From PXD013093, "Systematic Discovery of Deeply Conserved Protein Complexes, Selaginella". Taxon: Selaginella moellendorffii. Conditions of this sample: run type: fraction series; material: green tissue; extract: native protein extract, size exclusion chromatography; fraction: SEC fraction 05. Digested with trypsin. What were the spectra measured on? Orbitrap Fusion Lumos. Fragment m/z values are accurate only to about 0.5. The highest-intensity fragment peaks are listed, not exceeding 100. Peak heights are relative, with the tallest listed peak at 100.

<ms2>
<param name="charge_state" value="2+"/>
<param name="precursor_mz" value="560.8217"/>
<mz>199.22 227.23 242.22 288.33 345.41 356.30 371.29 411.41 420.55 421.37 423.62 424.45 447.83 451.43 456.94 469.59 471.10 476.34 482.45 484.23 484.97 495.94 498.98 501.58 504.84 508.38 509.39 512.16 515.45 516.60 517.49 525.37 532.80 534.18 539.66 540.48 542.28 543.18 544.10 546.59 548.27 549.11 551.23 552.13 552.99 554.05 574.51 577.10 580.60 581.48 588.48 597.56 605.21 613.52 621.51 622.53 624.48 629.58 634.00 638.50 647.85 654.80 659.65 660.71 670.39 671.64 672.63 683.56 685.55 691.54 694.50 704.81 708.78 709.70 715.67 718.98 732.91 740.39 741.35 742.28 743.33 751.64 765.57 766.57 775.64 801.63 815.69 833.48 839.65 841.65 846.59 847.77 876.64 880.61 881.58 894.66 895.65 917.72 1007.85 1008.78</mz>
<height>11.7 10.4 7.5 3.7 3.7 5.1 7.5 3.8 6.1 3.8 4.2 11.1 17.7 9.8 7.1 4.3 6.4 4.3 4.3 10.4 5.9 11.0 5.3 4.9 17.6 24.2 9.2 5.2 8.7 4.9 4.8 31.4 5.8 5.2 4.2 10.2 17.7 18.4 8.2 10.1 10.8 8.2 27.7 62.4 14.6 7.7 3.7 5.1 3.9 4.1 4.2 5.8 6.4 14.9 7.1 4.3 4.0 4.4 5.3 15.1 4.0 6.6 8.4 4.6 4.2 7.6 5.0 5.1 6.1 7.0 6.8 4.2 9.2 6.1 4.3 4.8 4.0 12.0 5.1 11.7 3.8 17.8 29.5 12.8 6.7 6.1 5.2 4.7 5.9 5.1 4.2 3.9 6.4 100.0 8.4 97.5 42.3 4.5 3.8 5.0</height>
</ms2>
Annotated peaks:
288.33,y2
451.43,y3
508.38,y4
621.51,y5
765.57,y7
894.66,y8
447.83,y8 2+
227.23,b2
356.30,b3
613.52,b6
670.39,b7
833.48,b8
691.54,y6-NH3
876.64,y8-H2O
482.45,b5-H2O
199.22,a2
552.13,p-H2O 2+
509.39,y4 isotope
766.57,y7 isotope
895.65,y8 isotope
Leading candidate: LIEGSLGYLR
Reliability: very strong, 99%
PTMs: none | Chemical formula: C51H85N13O15 | Theoretical neutral mass: 1119.6288 Da | Mass error: +0.0 ppm | Intensity explained: 36% | Backbone bonds with an ion: 6 of 9 | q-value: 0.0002 | Neutral mass: 1119.629 Da